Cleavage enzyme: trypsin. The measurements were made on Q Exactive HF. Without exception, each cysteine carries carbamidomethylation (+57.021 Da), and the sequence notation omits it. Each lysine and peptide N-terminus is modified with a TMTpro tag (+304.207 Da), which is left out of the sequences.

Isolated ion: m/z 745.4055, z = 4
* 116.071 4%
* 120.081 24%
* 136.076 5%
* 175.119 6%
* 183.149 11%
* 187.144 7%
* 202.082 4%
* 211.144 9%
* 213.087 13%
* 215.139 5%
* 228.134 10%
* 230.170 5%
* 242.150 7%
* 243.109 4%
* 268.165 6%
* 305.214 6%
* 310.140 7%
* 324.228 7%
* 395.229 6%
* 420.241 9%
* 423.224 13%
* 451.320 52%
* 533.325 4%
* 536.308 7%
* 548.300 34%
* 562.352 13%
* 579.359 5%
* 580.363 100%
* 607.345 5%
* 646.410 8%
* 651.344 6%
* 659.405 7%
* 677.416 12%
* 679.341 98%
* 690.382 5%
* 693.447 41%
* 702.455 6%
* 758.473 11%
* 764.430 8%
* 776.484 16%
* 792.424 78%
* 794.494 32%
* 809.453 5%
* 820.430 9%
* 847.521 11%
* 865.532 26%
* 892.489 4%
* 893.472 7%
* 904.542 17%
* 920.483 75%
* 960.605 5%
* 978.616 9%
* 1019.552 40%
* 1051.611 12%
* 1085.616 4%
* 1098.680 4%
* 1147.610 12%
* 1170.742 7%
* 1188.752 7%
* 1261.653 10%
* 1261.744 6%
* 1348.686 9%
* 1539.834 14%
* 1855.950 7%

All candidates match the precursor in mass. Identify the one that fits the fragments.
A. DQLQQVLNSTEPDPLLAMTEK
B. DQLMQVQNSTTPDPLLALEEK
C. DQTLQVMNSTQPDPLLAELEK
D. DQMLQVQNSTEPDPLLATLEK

Answer: D

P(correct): 0.99
Assigned peaks: y1 451.320, y2 580.363, y3 693.447, y4 794.494, y5 865.532, y6 978.616, y8 1188.752, b1 420.241, b2 548.300, b3 679.341, b4 792.424, b5 920.483, b6 1019.552, b7 1147.610, b8 1261.653, b9 1348.686, y2-H2O 562.352, y4-H2O 776.484, y5-H2O 847.521, y6-H2O 960.605, y8-H2O 1170.742, a3 651.344, a4 764.430, a5 892.489, internal PL-CO 183.149, internal TL-CO 187.144, internal NS 202.082, internal PL 211.144, internal PD 213.087, internal TL 215.139, internal QV 228.134, internal LQ 242.150, internal QN 243.109, internal PDP 310.140, internal PLL 324.228, internal PDPL 423.224, internal PDPLL 536.308, internal PDPLLA 607.345, intact tag 305.214